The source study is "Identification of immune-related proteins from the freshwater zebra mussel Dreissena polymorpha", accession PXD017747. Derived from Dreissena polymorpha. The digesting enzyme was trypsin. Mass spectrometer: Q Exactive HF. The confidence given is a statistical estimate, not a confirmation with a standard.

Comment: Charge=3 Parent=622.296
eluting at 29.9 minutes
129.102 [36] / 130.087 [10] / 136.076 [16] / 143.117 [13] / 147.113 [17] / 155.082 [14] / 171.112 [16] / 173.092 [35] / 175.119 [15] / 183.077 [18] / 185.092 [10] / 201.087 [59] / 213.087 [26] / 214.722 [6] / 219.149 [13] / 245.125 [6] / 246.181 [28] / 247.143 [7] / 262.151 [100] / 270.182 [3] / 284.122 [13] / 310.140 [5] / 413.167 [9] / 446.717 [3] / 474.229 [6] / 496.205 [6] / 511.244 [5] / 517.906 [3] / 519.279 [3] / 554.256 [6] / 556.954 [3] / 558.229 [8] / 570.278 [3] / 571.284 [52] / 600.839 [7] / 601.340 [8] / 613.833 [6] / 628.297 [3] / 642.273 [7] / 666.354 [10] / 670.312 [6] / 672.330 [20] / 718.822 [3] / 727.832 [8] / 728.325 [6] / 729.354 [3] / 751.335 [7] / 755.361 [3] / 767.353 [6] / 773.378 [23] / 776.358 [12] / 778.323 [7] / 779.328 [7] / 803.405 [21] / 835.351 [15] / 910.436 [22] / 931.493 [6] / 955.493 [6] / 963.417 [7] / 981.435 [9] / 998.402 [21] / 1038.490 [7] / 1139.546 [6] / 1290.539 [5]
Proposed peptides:
- EALPDAETQHTTPPDSR | firm
Modified residues: none | Formula: C77H121N23O31 | Calculated monoisotopic mass: 1863.8599 Da | Bond coverage: 13 of 16 | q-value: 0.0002 | Protein match: Saccharopine dehydrogenase NADP binding domain-containing protein (DPMN_088343, A0A9D4KTX7) | Protein positions: 339-355 | Taxon: Dreissena polymorpha
Ion assignments: {"y2+": 262.151, "b2+": 201.087, "y5+": 571.284, "a2+": 173.092, "int(PD)": 213.087, "y7+": 773.378, "y8+": 910.436, "y6+": 672.330, "b2-H2O+": 183.077, "y1+": 175.119, "int(PDA)": 284.122, "y14++": 776.358, "int(PD-CO)": 185.092, "int(PDAE)": 413.167, "y13++": 727.832, "int(PDAETQ)": 642.273, "y9+": 1038.490, "y5-NH3+": 554.256, "y10+": 1139.546, "y4+": 474.229, "y12++": 670.312, "y2-NH3+": 245.125, "y14-H2O++": 767.353, "int(PPD)": 310.140, "y9-NH3++": 511.244, "y13-H2O++": 718.822, "y10++": 570.278, "y7-H2O+": 755.361, "y8-H2O++": 446.717, "y14+++": 517.906}